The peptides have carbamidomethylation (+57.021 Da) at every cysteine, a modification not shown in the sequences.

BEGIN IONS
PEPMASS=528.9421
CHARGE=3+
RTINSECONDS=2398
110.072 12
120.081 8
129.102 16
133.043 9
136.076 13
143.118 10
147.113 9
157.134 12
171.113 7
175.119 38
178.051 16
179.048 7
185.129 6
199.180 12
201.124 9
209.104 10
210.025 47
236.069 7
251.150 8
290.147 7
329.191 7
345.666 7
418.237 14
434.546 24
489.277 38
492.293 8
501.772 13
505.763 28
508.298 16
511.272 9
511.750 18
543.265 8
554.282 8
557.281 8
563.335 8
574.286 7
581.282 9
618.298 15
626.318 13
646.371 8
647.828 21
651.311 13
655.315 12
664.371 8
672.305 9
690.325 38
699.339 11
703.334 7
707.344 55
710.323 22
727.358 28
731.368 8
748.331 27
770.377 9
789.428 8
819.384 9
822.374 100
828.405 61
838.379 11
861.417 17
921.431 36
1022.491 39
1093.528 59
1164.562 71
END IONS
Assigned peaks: 175.12 [y1 +R], 290.15 [y2 +D], 418.24 [y3 +K], 489.28 [y4 +A], 707.34 [y5 +W[+31.9898]], 822.37 [y6 +D], 921.43 [y7 +V], 1022.49 [y8 +T], 511.75 [y8(2+)], 1093.53 [y9 +A], 1164.56 [y10 +A], 651.31 [y11(2+) +H], 434.55 [y11(3+)], 171.11 [b2 +AV], 492.29 [b5 +IHA], 563.34 [b6 +A], 664.37 [b7 +T], 690.33 [y5-NH3], 345.67 [y5-NH3(2+)], 699.34 [y12-NH3(2+)], 646.37 [b7-H2O], 143.12 [a2], 201.12 [int(TV)], 209.10 [int(HA)], 251.15 [int(IH)], 110.07 [imm(H)]
Best hit: AVIHAATVDW[+31.9898]AKDR
Est. probability: 90%
Precursor error: -0.7 ppm
Bond coverage: 12 of 13
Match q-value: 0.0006
Protein: Uncharacterized protein (CHLRE_16g685400v5, A8ISA5)
Position in protein: 233-246
Taxon: Chlamydomonas reinhardtii
Residues the ladder does not order: A1-V2

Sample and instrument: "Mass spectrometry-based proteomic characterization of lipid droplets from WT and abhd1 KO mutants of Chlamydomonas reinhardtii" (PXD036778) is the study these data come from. The specimen is from Chlamydomonas reinhardtii. Sample conditions: material: isolated lipid droplets; treatment: nitrogen starvation; genotype: abhd1-1 knockout. Peptides were generated by digestion with trypsin. Source instrument: Q Exactive HF.